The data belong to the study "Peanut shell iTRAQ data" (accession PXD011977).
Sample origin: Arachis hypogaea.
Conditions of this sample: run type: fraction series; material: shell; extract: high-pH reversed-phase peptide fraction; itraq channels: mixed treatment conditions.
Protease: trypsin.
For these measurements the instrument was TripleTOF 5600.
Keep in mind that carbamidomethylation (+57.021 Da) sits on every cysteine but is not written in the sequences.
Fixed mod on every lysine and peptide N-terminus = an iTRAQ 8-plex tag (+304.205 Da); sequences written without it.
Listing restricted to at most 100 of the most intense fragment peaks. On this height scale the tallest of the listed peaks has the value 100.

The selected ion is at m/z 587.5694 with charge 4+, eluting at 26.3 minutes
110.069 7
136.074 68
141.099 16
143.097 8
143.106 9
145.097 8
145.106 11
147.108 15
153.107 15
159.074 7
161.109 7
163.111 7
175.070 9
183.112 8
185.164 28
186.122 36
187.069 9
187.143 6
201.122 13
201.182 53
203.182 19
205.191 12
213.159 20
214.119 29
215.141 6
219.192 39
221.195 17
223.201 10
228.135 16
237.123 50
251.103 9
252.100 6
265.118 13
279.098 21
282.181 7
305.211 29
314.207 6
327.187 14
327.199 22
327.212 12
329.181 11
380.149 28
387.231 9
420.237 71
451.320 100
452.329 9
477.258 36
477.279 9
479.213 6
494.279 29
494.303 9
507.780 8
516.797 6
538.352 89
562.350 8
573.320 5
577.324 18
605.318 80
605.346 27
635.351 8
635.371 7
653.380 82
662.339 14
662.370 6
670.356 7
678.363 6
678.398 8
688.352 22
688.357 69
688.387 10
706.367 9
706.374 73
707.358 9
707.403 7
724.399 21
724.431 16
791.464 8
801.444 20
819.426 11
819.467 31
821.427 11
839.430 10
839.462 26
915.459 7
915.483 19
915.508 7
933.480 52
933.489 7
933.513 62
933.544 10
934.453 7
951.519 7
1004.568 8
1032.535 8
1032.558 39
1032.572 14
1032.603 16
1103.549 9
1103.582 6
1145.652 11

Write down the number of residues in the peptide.
16 residues.

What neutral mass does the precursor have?
Result 2346.248 Da; calc: (m/z − 1.00728) × 4.

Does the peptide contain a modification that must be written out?
Yes. To report: deamidation on N1 and deamidation on N14.

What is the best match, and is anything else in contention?
N(deam)GQTLNVLVTYDAN(deam)SK
Probability: 99%

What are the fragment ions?
136.074 -> imm(Y); 305.211 -> tag ion; 314.207 -> internal-LVT; 327.187 -> y3 2+; 327.199 -> internal-LNV; 329.181 -> internal-TLN; 420.237 -> b1; 451.320 -> y1; 477.258 -> b2; 479.213 -> internal-VTYD; 538.352 -> y2; 577.324 -> a3; 605.318 -> b3; 635.371 -> y3-H2O; 653.380 -> y3; 688.357 -> b4-H2O; 706.367 -> b4; 801.444 -> b5-H2O; 819.467 -> b5; 821.427 -> y5-H2O; 839.430 -> y5; 915.483 -> b6-H2O; 933.489 -> b6; 1004.568 -> a7; 1032.558 -> b7; 1103.549 -> y7; 1145.652 -> b8

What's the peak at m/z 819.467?
m/z 819.467 represents b5, namely the first 5 residues (NGQTL), charge 1+.

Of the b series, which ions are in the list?
b1, b2, b3, b4, b5, b6, b7 and b8.